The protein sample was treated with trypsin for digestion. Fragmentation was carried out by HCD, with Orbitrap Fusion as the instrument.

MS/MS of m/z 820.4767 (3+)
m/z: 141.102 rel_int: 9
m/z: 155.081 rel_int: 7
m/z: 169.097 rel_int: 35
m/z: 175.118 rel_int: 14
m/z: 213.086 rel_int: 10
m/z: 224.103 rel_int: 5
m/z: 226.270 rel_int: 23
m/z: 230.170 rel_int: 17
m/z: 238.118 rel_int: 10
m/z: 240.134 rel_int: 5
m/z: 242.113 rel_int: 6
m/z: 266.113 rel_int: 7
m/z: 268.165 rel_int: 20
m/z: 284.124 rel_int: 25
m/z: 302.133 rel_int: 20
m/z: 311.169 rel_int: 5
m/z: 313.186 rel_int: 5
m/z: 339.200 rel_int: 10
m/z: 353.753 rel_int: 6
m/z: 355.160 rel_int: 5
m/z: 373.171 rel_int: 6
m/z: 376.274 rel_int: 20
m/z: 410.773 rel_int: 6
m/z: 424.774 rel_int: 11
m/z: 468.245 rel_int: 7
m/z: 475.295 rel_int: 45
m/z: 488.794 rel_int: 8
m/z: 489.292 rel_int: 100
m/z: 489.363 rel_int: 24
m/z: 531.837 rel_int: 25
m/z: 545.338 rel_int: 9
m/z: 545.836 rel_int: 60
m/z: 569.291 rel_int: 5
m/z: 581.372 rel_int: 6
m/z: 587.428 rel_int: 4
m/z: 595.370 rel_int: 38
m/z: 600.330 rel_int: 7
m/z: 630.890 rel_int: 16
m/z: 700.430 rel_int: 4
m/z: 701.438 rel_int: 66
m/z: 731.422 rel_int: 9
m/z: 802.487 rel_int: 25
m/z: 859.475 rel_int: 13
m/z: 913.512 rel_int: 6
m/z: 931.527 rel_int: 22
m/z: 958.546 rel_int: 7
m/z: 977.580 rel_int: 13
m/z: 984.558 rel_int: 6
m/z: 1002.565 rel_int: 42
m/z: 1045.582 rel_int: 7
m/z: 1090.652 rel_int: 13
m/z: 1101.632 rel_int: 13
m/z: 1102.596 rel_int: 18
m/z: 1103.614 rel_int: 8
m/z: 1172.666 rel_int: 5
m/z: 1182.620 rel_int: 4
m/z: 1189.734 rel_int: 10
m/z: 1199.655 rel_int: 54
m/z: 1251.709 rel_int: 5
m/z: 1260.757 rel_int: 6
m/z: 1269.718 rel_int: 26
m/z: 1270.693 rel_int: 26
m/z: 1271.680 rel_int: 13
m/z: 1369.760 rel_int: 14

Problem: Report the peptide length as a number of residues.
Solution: It has 18 residues.

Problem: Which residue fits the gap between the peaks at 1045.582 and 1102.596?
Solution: Subtraction gives 57.014, which matches the residue mass of glycine (G) (57.021).

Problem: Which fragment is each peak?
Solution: 175.118 y1; 731.422 y6; 859.475 y7; 958.546 y8; 1045.582 y9; 1102.596 y10; 1199.655 y11; 600.330 y11(2+); 1270.693 y12; 1369.760 y13; 587.428 b1; 424.774 b3(2+); 977.580 b4; 489.292 b4(2+); 1090.652 b5; 545.836 b5(2+); 1189.734 b6; 595.370 b6(2+); 1260.757 b7; 630.890 b7(2+); 1182.620 y11-NH3; 141.102 int. AP-CO; 155.081 int. PG; 169.097 int. AP; 224.103 int. PGS-H2O; 242.113 int. PGS; 268.165 int. VAP; 230.170 whole tag

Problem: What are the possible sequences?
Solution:
1. (+229.16)-K(+229.16)FNEIVAPGSVQC(+57.02)LAVLR - high, 99%

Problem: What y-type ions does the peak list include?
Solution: y1, y6, y7, y8, y9, y10, y11, y12 and y13.

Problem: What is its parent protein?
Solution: Serine/threonine-protein kinase MRCK beta (CDC42BPB, Q9Y5S2), residues 1366 to 1383.